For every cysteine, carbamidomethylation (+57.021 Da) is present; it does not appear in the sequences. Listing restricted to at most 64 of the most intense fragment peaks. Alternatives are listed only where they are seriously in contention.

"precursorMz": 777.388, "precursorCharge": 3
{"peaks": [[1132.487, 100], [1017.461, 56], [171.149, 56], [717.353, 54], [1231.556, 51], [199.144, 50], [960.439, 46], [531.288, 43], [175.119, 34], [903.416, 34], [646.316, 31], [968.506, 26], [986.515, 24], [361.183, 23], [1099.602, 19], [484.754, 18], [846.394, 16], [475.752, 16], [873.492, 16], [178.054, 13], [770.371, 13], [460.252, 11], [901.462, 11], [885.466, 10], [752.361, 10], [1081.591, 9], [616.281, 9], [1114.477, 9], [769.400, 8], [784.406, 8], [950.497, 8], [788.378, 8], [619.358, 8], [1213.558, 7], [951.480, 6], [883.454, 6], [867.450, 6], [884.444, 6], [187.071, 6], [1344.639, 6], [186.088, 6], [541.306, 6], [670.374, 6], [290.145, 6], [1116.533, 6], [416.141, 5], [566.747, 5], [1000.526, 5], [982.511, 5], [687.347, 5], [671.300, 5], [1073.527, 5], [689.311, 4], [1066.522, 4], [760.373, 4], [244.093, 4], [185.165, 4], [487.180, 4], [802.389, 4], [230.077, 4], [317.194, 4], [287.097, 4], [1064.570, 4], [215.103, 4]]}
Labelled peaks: y12 1132.487; y11 1017.461; a2 171.149; y7 717.353; y13 1231.556; b2 199.144; y10 960.439; y5 531.288; y1 175.119; y9 903.416; y6 646.316; b9-H2O 968.506; b9 986.515; y3 361.183; b10 1099.602; b9-H2O^2 484.754; y8 846.394; y4 460.252; b8 885.466; b10-H2O 1081.591; y13^2 616.281; y12-H2O 1114.477; b8-H2O 867.450; internal-GE 187.071; y14 1344.639; b6 670.374; y2 290.145; y12^2 566.747; internal-EN 244.093; internal-DGG 230.077; internal-DGGG 287.097; internal-VD 215.103
Proposed sequence: VVVDKENTTIVDGGGEADAVADR
Estimated confidence: 0.99
Runners-up: n/a
Mods: none; Monoisotopic mass: 2329.1397 Da; Intensity explained: 78%; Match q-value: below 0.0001; Observed mass: 2329.142 Da; Order not shown by the fragments: V3-E6, N7-T8

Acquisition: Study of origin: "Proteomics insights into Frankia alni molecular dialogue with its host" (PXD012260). This sample is of Frankia alni ACN14a origin. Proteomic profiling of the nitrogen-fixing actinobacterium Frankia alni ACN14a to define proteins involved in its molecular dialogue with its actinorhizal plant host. Sample conditions: strain: ACN14a. Digest: trypsin. Note that the instrument was Q Exactive.